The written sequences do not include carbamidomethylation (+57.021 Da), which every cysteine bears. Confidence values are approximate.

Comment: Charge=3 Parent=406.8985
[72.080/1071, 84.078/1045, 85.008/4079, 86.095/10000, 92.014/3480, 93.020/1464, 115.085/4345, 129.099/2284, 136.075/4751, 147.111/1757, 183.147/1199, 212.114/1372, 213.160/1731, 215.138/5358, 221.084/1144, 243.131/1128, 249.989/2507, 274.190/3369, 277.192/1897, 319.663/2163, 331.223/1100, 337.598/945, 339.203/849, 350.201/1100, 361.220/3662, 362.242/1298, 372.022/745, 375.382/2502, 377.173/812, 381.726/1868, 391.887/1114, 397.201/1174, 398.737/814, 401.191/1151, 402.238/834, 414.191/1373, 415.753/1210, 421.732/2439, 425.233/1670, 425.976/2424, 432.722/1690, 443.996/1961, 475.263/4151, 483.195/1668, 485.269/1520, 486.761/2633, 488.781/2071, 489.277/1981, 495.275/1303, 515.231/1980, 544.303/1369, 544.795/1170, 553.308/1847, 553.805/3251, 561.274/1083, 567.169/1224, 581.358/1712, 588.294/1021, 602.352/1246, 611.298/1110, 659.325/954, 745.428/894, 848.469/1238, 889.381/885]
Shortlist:
- LEKPIYNSVR, near certain
Precursor error: -2.6 ppm | Intensity explained: 36% | Backbone bonds with an ion: 7 of 9 | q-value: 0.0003 | Protein match: Methionine aminopeptidase 2 (L484_018122, W9QVB3) | Measured neutral mass: 1217.674 Da | Residues whose order the peaks leave open: P4-I5, V9-R10
Marked peaks: immonium L/I at 86.095; a2 at 215.138; immonium Y at 136.075; y4 at 475.263; y3 at 361.220; y2 at 274.190; y5 2+ at 319.663; y8 2+ at 488.781; y9 2+ at 553.308; b5 at 581.358; y9-H2O 2+ at 544.303; y7 at 848.469; y9-NH3 2+ at 544.795; b2 at 243.131; immonium V at 72.080

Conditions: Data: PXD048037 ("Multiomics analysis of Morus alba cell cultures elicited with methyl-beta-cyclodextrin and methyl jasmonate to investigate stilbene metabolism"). Species sampled: Morus alba. The sample: material: suspension culture cells; extract: total protein, phenol extraction, tryptic digest; time: 72 h. enzyme=trypsin. For these measurements the instrument was 6550 iFunnel Q-TOF LC/MS and fragmentation was done by CID.